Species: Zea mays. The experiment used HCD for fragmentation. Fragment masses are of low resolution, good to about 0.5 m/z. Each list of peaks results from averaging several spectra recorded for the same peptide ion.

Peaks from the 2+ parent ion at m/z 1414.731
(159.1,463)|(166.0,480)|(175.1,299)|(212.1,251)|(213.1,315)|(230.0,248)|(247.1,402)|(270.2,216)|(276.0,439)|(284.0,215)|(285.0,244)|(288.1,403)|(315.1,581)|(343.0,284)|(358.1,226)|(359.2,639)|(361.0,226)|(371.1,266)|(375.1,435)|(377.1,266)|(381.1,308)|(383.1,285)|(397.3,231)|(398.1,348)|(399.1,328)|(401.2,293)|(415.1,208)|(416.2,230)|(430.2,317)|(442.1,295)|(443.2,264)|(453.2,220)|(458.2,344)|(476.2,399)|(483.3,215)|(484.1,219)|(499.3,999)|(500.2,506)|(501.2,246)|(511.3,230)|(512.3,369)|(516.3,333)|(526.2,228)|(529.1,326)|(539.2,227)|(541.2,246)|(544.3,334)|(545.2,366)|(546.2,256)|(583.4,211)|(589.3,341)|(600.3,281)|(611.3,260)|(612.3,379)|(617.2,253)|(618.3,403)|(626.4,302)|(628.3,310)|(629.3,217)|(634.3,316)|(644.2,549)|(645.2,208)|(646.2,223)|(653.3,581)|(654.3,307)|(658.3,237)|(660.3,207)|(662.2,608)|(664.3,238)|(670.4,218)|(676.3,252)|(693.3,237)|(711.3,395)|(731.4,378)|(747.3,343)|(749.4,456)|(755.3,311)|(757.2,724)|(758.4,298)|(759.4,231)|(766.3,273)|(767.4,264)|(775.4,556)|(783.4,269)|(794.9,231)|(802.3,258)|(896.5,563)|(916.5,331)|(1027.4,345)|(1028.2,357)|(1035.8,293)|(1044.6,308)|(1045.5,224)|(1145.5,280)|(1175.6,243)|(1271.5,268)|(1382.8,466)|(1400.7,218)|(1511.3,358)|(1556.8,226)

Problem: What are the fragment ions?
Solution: 159.1 is imm(W) | 247.1 is b2 | 315.1 is y3 | 358.1 is b3-17 | 375.1 is b3 | 458.2 is b4-18 | 476.2 is b4 | 499.3 is y5 | 612.3 is y6 | 634.3 is a5 | 644.2 is b5-18 | 662.2 is b5 | 749.4 is y7 | 757.2 is b6-18 or y13^2+ | 775.4 is b6 | 896.5 is y8 | 1271.5 is y11 | 1400.7 is y12

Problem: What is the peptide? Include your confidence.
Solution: VM[+15.9949]QTWLPASTALLEMMIFHLPSPAK
Certainty: 99%